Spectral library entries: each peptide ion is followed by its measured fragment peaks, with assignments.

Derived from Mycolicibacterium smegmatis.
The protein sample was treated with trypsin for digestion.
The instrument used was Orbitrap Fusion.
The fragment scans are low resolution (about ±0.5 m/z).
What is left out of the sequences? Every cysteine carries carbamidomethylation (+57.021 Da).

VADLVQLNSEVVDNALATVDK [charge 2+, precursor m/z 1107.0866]
```
(130.1, 0.16) (y1-17)
(136.1, 0.16)
(171.1, 0.16) (b2)
(175.2, 0.19)
(185.1, 0.20)
(187.1, 0.16)
(199.0, 0.13)
(201.2, 0.20)
(228.2, 0.24)
(229.1, 0.22)
(262.1, 0.27) (y2)
(286.2, 1.00) (b3)
(287.2, 0.15)
(300.2, 0.34)
(301.1, 0.13)
(328.2, 0.21)
(361.3, 0.15) (y3)
(371.2, 0.34) (a4)
(385.3, 0.15)
(399.3, 0.67) (b4)
(400.2, 0.28)
(427.2, 0.17)
(453.3, 0.19)
(462.3, 0.26) (y4)
(470.2, 0.14)
(498.3, 0.32) (b5)
(499.3, 0.16)
(509.4, 0.13)
(527.3, 0.18)
(533.3, 0.22) (y5)
(640.4, 0.14)
(646.3, 0.14) (y6)
(831.5, 0.15) (y8)
(946.5, 0.15) (y9)
(947.5, 0.17)
(1045.6, 0.20) (y10)
(1046.6, 0.17) (y10+i)
(1144.6, 0.16) (y11)
(1145.6, 0.14) (y11+i)
(1361.7, 0.16)
```
ID confidence: high

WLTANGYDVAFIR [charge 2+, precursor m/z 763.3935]
```
(129.1, 0.58)
(130.1, 0.51)
(136.0, 0.59) (imm Y)
(145.1, 0.75)
(159.1, 1.00)
(171.2, 0.25)
(173.2, 0.35)
(175.1, 0.43) (y1)
(185.1, 0.27)
(187.2, 0.28)
(200.2, 0.44)
(201.1, 0.27)
(213.1, 0.56)
(227.1, 0.35)
(255.2, 0.45)
(258.1, 0.33)
(272.2, 0.81) (a2)
(284.2, 0.37)
(300.1, 0.25) (b2)
(303.2, 0.50)
(428.2, 0.25)
(506.3, 0.33) (y4)
(605.4, 0.42) (y5)
(643.4, 0.31) (b6)
(832.3, 0.34)
(911.5, 0.41)
(940.5, 0.35) (y8)
(954.5, 0.56)
(955.6, 0.40)
(961.5, 0.38)
(972.7, 0.28)
(984.5, 0.33)
(997.7, 0.72)
(1042.8, 0.27)
(1054.7, 0.32) (y9)
(1055.7, 0.37)
(1097.6, 0.56)
(1125.6, 0.26) (y10)
(1226.7, 0.38) (y11)
(1227.7, 0.40)
```
ID confidence: high

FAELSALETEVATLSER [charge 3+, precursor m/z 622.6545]
```
(120.2, 0.21)
(173.1, 0.09)
(175.1, 0.29) (y1)
(185.0, 0.13)
(191.1, 0.27) (a2)
(201.1, 0.25) (b2-18)
(203.1, 0.10)
(213.1, 0.18)
(215.2, 0.11)
(219.2, 0.33) (b2)
(229.1, 0.13)
(231.1, 0.14) (b4^2)
(254.1, 0.11)
(272.2, 0.11)
(304.1, 0.10) (y2)
(314.2, 0.11)
(348.1, 0.11) (b3)
(356.3, 0.10)
(360.1, 0.09)
(383.2, 0.11)
(391.2, 0.42) (y3)
(401.2, 0.08)
(461.3, 0.09) (b4)
(472.5, 0.20)
(488.3, 0.17)
(504.2, 0.24) (y4)
(601.3, 0.10) (b6-18)
(605.3, 0.55) (y5)
(606.5, 0.15) (y5+i)
(619.3, 0.10) (b6)
(658.4, 0.12) (y6-18)
(676.3, 1.00) (y6)
(677.3, 0.21) (y6+i)
(732.2, 0.12)
(775.4, 0.39) (y7)
(776.4, 0.15) (y7+i)
(904.6, 0.20) (y8)
(905.5, 0.10) (y8+i)
(1005.5, 0.16) (y9)
(1084.6, 0.10)
```
ID confidence: high